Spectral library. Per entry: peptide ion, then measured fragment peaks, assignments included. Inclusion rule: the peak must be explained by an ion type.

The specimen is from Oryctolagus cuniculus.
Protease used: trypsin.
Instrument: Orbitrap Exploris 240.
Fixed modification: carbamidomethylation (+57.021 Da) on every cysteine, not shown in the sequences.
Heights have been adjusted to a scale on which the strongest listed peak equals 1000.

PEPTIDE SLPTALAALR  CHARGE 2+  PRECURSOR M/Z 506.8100
add_peak(112.087, 25)(immonium R-NH3) add_peak(129.114, 14)(immonium R) add_peak(158.093, 23)(y1-NH3)
add_peak(173.128, 153)(a2) add_peak(175.119, 136)(y1) add_peak(183.113, 82)(b2-H2O)
add_peak(201.124, 1000)(b2) add_peak(252.133, 16)(internal PTA-H2O) add_peak(270.146, 26)(internal PTA)
add_peak(271.177, 23)(y2-NH3) add_peak(280.166, 14)(b3-H2O) add_peak(288.204, 37)(y2)
add_peak(406.750, 42)(y8++) add_peak(430.279, 52)(y4) add_peak(543.358, 63)(y5)
add_peak(614.399, 165)(y6) add_peak(715.447, 169)(y7) add_peak(812.499, 113)(y8)
Match confidence: 0.99

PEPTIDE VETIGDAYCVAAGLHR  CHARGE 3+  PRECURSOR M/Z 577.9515
add_peak(110.071, 750)(immonium H) add_peak(133.043, 152)(immonium C(cam)) add_peak(136.076, 1000)(immonium Y)
add_peak(158.092, 103)(y1-NH3) add_peak(175.119, 722)(y1) add_peak(201.123, 387)(a2)
add_peak(229.118, 187)(b2) add_peak(482.287, 84)(y4) add_peak(553.323, 114)(y5)
add_peak(624.359, 210)(y6) add_peak(883.460, 193)(y8) add_peak(1046.523, 66)(y9)
add_peak(1289.597, 75)(y12)
Match confidence: 0.99

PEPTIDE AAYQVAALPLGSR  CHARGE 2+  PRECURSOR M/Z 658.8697
add_peak(115.087, 69)(a2) add_peak(136.076, 1000)(immonium Y) add_peak(143.082, 55)(b2)
add_peak(143.118, 74)(internal VA-CO) add_peak(158.093, 44)(y1-NH3) add_peak(171.113, 52)(internal VA)
add_peak(175.119, 226)(y1) add_peak(183.149, 41)(internal LP-CO) add_peak(200.139, 50)(internal QV-CO)
add_peak(207.113, 33)(internal AY-CO) add_peak(211.145, 35)(internal LP) add_peak(228.135, 47)(internal QV)
add_peak(235.108, 30)(internal AY) add_peak(242.150, 66)(internal VAA) add_peak(292.129, 321)(internal YQ)
add_peak(306.145, 74)(b3) add_peak(355.195, 34)(internal PLGS) add_peak(363.167, 52)(internal AYQ)
add_peak(434.202, 76)(b4) add_peak(497.298, 38)(y10-H2O++) add_peak(512.284, 111)(y5-NH3)
add_peak(529.309, 350)(y5) add_peak(533.273, 34)(b5) add_peak(642.397, 153)(y6)
add_peak(713.432, 305)(y7) add_peak(784.469, 840)(y8) add_peak(883.537, 512)(y9)
add_peak(994.575, 90)(y10-NH3) add_peak(1011.596, 136)(y10)
Match confidence: 0.99

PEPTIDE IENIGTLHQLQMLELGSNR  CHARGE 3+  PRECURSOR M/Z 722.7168
add_peak(110.071, 840)(immonium H) add_peak(175.119, 406)(y1) add_peak(200.139, 365)(internal NI-CO)
add_peak(215.139, 1000)(a2) add_peak(223.156, 120)(internal LH-CO) add_peak(226.083, 123)(internal EN-H2O)
add_peak(228.135, 248)(internal NI) add_peak(242.150, 102)(internal QL) add_peak(243.134, 890)(b2)
add_peak(244.093, 258)(internal EN) add_peak(251.151, 230)(internal LH) add_peak(258.147, 90)(internal LGS)
add_peak(266.124, 214)(internal HQ) add_peak(329.183, 94)(a3) add_peak(357.175, 574)(b3)
add_peak(376.195, 97)(y3) add_peak(379.210, 88)(internal LHQ) add_peak(409.220, 128)(internal GTLH)
add_peak(433.215, 567)(y4) add_peak(546.301, 700)(y5) add_peak(657.334, 98)(y6-H2O)
add_peak(675.344, 729)(y6) add_peak(713.366, 276)(y12++) add_peak(788.427, 512)(y7)
add_peak(840.424, 103)(y15-NH3++) add_peak(848.944, 227)(y15++) add_peak(905.495, 113)(y16++)
add_peak(919.468, 502)(y8) add_peak(954.003, 89)(y17-NH3++) add_peak(962.515, 172)(y17++)
add_peak(1006.536, 156)(b9) add_peak(1018.525, 108)(y18-NH3++) add_peak(1030.504, 170)(y9-NH3)
add_peak(1047.528, 512)(y9) add_peak(1160.610, 593)(y10) add_peak(1288.669, 602)(y11)
add_peak(1425.730, 301)(y12)
Match confidence: 0.99